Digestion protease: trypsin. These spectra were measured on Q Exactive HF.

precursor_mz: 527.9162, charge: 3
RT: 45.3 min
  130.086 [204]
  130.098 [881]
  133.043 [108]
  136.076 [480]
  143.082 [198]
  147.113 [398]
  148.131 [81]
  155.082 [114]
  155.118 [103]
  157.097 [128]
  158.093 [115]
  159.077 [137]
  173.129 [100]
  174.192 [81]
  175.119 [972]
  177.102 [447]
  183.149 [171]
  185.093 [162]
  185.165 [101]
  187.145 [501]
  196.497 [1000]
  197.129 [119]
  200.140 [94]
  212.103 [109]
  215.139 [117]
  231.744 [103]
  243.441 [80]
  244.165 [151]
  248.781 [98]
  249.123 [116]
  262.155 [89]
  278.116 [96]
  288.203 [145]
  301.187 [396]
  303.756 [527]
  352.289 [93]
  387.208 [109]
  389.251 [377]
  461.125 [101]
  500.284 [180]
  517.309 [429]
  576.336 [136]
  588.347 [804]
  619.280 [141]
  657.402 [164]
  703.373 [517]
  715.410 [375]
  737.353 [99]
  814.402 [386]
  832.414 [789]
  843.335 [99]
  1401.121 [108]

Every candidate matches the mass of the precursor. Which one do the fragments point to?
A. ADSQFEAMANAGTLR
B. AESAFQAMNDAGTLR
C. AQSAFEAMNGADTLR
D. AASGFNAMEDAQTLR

The answer is D.

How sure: 99%
Fragment matches: y1+ = 175.119 | y2+ = 288.203 | y3+ = 389.251 | y4+ = 517.309 | y5+ = 588.347 | y6+ = 703.373 | y7+ = 832.414 | b2+ = 143.082 | b7+ = 619.280 | y1-NH3+ = 158.093 | y4-NH3+ = 500.284 | y7-H2O+ = 814.402 | b3-H2O+ = 212.103